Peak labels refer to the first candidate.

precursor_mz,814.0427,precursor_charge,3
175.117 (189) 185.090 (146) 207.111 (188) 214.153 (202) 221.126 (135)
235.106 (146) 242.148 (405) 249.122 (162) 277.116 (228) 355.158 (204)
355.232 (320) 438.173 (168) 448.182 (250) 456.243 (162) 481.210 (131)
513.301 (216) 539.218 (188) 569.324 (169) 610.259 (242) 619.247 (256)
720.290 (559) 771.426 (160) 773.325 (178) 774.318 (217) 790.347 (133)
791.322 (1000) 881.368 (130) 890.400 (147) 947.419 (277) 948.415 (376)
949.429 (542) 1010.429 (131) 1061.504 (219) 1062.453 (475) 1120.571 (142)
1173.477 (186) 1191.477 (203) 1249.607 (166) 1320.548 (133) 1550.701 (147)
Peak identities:
ion	m/z
internal-TF-28	221.13
internal-TF	249.12
internal-FE	277.12
internal-GNHE	438.17
y3	448.18
y5	619.25
y6	720.29
b7	771.43
y7-18	773.33
y7-17	774.32
y7	791.32
y8	890.40
y9	947.42
y10	1062.45
b10	1120.57
y11-18	1173.48
y11	1191.48
b11	1249.61
y12	1320.55
b14	1550.70
Candidate: IKEGLTETTFEEDGVATGNHEY
Certainty: probable
Modified residues: none
Molecular formula: C105H158N26O41
Monoisotopic mass: 2439.1078 Da
Explained intensity: 54%
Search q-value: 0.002
Precursor neutral mass: 2439.106 Da
Order not shown by the fragments: I1-E7, T8-F10, G18-N19, H20-Y22

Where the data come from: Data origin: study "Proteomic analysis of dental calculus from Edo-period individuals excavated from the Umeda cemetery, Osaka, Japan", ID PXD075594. Proteins were proteolysed with trypsin. Mass spectrometer Q Exactive Plus, fragmentation HCD.